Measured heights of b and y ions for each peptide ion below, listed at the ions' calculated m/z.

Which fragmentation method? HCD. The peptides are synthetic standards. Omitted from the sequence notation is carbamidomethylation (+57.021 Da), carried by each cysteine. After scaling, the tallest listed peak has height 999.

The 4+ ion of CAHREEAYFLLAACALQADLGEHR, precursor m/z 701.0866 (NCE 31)
175.119; 177 = y1
232.075; 155 = b2
306.167; 56 = y5(2+)
312.178; 198 = y2
327.642; 20 = b5(2+)
363.680; 19 = y6(2+)
369.134; 22 = b3
392.164; 130 = b6(2+)
399.199; 117 = y7(2+)
427.682; 396 = b7(2+)
441.220; 58 = y3
463.228; 58 = y8(2+)
464.224; 36 = b11(3+)
487.903; 67 = b12(3+)
498.242; 291 = y4
509.214; 715 = b8(2+)
511.582; 47 = b13(3+)
519.770; 83 = y9(2+)
582.748; 999 = b9(2+)
611.326; 323 = y5
626.299; 59 = b16(3+)
635.304; 172 = y11(2+)
639.290; 947 = b10(2+)
670.822; 277 = y12(2+)
695.832; 603 = b11(2+)
706.341; 419 = y13(2+)
726.353; 377 = y6
731.351; 503 = b12(2+)
762.883; 284 = y14(2+)
766.869; 243 = b13(2+)
797.390; 682 = y7
819.425; 155 = y15(2+)
846.885; 63 = b14(2+)
854.357; 117 = b7
892.959; 60 = y16(2+)
925.449; 570 = y8
938.945; 44 = b16(2+)
1017.421; 215 = b8
1038.533; 205 = y9
1109.570; 151 = y10
1164.489; 134 = b9
1269.600; 46 = y11

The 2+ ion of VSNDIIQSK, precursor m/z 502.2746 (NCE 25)
147.113; 34 = y1
187.108; 476 = b2
234.145; 165 = y2
301.151; 26 = b3
362.203; 200 = y3
409.224; 98 = y7(2+)
416.178; 146 = b4
452.740; 126 = y8(2+)
475.287; 463 = y4
529.262; 100 = b5
588.372; 249 = y5
642.346; 29 = b6
703.398; 306 = y6
770.404; 28 = b7
817.441; 999 = y7
857.436; 5 = b8
904.473; 906 = y8

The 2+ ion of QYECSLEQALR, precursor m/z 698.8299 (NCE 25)
175.119; 352 = y1
288.203; 265 = y2
292.129; 332 = b2
359.240; 391 = y3
408.732; 9 = y7(2+)
421.172; 369 = b3
487.299; 565 = y4
488.748; 329 = y8(2+)
553.269; 110 = y9(2+)
581.202; 41 = b4
616.341; 947 = y5
634.801; 71 = y10(2+)
668.234; 20 = b5
729.425; 544 = y6
781.319; 23 = b6
816.457; 999 = y7
910.361; 20 = b7
976.488; 740 = y8
1038.420; 14 = b8
1105.531; 808 = y9
1109.457; 16 = b9
1222.541; 10 = b10
1268.594; 68 = y10

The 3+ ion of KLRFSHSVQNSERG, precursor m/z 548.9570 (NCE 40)
232.140; 200 = y2
385.227; 606 = b6(2+)
428.743; 537 = b7(2+)
448.215; 181 = y4
478.277; 190 = b8(2+)
562.258; 777 = y5
690.317; 999 = y6
789.385; 433 = y7
876.417; 493 = y8